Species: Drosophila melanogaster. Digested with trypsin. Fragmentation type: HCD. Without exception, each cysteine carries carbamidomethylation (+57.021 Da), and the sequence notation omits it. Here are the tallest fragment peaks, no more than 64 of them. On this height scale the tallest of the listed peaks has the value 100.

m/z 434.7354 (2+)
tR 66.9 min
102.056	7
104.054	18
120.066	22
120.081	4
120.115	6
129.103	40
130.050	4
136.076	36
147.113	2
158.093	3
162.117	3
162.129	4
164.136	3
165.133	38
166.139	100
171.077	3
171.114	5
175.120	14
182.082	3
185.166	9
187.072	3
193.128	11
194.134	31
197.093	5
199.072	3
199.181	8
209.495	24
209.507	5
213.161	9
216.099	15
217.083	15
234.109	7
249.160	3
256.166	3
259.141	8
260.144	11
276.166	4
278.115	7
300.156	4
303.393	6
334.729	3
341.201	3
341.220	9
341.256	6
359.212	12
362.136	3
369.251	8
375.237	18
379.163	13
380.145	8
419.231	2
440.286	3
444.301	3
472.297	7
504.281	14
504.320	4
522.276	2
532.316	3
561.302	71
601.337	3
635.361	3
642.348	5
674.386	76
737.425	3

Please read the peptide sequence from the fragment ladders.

In neutral form, the 2+ precursor at m/z 434.7354 has a mass of 867.456 Da.

The y series is read from the C-terminus and starts from water plus a proton (19.018):
y1 120.066: +101.048 = T
y2 234.109: +114.043 = N
y? 737.425: +503.316 = residues not identified by this step
What is left from the last y ion to MH+: 131.04 = M

The b series is read from the N-terminus and starts from a proton (1.007):
b2 260.144: +259.137 = a gap that may be K + M (this step gives no order)
b3 359.212: +99.068 = V
b4 472.297: +113.085 = L/I
b5 635.361: +163.064 = Y
From the last b ion to the whole peptide (MH+ - H2O): 215.09 = a gap that may be N + T, or Q + S (this step gives no order)

Joining the ladders at b 260.144 and y 737.425: 128.10 = K

The assignment is MKVIYNT, and calculation gives its mass as 867.452 Da. The mass differences alone cannot distinguish L from I.

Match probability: 99%
Explained peaks:
- 120.066: y1
- 234.109: y2
- 737.425: y6
- 260.144: b2
- 359.212: b3
- 472.297: b4
- 635.361: b5
- 102.056: y1-H2O
- 216.099: y2-H2O
- 217.083: y2-NH3
- 379.163: y3-H2O
- 380.145: y3-NH3
- 341.201: b3-H2O
- 444.301: a4
- 341.256: internal KVI
- 504.320: internal KVIY
- 104.054: immonium M
- 136.076: immonium Y